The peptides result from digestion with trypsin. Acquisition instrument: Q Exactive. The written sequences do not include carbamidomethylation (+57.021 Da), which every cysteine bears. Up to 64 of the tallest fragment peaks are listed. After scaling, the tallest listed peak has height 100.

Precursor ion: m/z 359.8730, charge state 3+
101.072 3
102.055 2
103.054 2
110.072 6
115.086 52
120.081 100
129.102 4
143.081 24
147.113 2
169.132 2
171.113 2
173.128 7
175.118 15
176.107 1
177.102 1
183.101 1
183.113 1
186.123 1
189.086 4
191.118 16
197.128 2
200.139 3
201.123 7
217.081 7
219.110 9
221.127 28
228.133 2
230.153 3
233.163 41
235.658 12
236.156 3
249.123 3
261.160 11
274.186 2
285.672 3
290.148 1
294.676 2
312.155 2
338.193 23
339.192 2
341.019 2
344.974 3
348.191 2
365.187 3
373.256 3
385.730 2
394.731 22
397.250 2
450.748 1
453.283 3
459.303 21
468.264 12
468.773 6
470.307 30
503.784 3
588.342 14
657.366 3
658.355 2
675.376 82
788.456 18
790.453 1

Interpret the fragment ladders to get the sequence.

Neutral mass 1076.597 Da (precursor m/z 359.8730, 3+).

y-ion series, C-terminus onward, starting at 19.018 (water plus a proton):
y1 175.118: +156.100 = R
y? 459.303: +284.185 = a gap that fits K + R (order open)
y? 588.342: +129.039 = E
y? 675.376: +87.034 = S
y? 788.456: +113.080 = L/I
Whole peptide (MH+) minus the last y ion: 289.15 = a gap, left open

The b ions, taken from the N-terminus, build up from a proton (1.007):
b2 143.081: +142.074 = possibly A + A
b3 290.148: +147.067 = F

Partial sequence: [142.074 Da]FLSE[284.185 Da]R. Read L as L or I.

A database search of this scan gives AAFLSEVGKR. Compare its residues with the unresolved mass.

142.074: AA, 142.074 by calculation
284.185: VGK, 284.185 by calculation
Whole peptide: calculated 1076.598 Da, measured 1076.597.

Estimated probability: 0.99
Marked peaks: {"102.06": "immonium E", "115.09": "a2", "120.08": "immonium F", "143.08": "b2", "173.13": "internal-LS-28", "175.12": "y1", "183.11": "internal-LS-18", "186.12": "internal-GK", "189.09": "internal-SE-28", "191.12": "internal-AF-28", "201.12": "internal-LS", "217.08": "internal-SE", "219.11": "internal-AF", "230.15": "y4(2+)", "233.16": "internal-FL-28", "261.16": "internal-FL", "285.67": "y5-18(2+)", "290.15": "b3", "294.68": "y5(2+)", "338.19": "y6(2+)", "348.19": "internal-FLS", "385.73": "y7-18(2+)", "394.73": "y7(2+)", "459.30": "y4", "468.26": "y8(2+)", "503.78": "y9(2+)", "588.34": "y5", "657.37": "y6-18", "658.36": "y6-17", "675.38": "y6", "788.46": "y7"}